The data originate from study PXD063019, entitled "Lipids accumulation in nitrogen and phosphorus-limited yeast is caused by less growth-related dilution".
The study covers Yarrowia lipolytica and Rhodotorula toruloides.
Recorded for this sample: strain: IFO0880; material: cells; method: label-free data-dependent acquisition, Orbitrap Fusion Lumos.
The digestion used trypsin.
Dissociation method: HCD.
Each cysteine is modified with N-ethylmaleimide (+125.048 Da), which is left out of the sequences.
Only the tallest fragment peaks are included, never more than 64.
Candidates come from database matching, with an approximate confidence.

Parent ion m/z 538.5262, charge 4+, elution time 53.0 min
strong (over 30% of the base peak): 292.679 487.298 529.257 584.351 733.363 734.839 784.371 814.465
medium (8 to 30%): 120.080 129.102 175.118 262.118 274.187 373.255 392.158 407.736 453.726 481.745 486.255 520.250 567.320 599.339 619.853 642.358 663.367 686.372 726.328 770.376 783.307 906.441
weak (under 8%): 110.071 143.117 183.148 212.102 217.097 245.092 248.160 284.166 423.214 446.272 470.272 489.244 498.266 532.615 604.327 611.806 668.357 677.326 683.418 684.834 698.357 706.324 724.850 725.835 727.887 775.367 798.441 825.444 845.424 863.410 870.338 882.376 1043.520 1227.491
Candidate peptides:
1) KLEDLSPSTHNMDVPNVVR (0.99)
PTMs: none
Monoisotopic mass: 2150.0790 Da
Bonds covered: 13 of 18
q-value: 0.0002
Precursor neutral mass: 2150.076 Da
Peak assignments: 110.071 (imm. H) | 175.118 (y1) | 212.102 (int. PN) | 274.187 (y2) | 284.166 (y5-NH3^2) | 292.679 (y5^2) | 373.255 (y3) | 470.272 (y4-NH3) | 486.255 (b4) | 487.298 (y4) | 489.244 (y13^3) | 567.320 (y5-NH3) | 584.351 (y5) | 599.339 (b5) | 611.806 (b11^2) | 668.357 (b6-H2O) | 677.326 (b12^2) | 683.418 (y6) | 684.834 (y12^2) | 686.372 (b6) | 724.850 (y13-NH3^2) | 725.835 (b13-H2O^2) | 726.328 (b13-NH3^2) | 733.363 (y13^2) | 734.839 (b13^2) | 775.367 (b14-H2O^2) | 784.371 (b14^2) | 798.441 (y7) | 1043.520 (y9)